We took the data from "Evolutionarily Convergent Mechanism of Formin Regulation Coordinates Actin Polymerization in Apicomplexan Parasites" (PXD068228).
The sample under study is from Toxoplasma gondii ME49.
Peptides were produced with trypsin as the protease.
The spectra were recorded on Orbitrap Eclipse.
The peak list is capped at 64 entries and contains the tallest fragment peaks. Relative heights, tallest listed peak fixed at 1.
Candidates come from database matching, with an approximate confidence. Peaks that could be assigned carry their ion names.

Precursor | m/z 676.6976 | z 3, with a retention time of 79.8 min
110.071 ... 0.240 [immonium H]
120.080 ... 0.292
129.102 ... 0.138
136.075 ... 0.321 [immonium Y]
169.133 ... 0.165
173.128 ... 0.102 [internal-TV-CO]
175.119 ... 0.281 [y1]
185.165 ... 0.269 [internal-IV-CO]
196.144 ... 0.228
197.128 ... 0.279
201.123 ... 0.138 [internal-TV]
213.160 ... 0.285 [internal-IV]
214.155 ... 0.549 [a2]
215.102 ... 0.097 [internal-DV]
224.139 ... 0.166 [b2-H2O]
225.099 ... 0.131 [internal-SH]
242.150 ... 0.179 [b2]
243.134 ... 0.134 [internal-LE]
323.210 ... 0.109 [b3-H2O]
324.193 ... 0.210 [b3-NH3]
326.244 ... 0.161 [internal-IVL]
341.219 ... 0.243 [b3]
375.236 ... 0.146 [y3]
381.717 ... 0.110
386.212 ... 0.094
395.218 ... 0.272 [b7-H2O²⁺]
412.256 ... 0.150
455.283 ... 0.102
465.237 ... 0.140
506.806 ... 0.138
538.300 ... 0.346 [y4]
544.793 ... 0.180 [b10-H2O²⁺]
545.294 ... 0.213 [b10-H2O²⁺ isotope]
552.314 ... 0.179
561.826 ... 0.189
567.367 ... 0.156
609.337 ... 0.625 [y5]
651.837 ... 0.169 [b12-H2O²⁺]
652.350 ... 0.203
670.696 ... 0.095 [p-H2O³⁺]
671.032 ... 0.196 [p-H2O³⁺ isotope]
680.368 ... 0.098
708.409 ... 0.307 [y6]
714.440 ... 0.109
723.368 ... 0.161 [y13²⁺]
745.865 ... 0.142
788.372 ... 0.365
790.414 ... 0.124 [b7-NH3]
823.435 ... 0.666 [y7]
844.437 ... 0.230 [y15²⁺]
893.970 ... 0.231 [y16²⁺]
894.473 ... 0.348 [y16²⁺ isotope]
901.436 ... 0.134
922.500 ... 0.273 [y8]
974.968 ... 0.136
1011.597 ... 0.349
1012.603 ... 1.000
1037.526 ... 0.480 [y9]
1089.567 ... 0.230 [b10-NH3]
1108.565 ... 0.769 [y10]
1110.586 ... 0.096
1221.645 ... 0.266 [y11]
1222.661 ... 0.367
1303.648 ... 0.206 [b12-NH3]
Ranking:
1. QIVLESHLADVDVAYTVR	99%
Mods: none
Elemental formula: C90H146N24O29
Theoretical neutral mass: 2027.0688 Da
Precursor error: +1.1 ppm
Bond coverage: 13 of 17
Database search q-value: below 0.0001
Protein: CS domain-containing protein (TGME49_290730, S8G8H6)
Protein's organism: Toxoplasma gondii
Stretches of unproven order: Q1-I2, L4-E5, S6-H7, T16-V17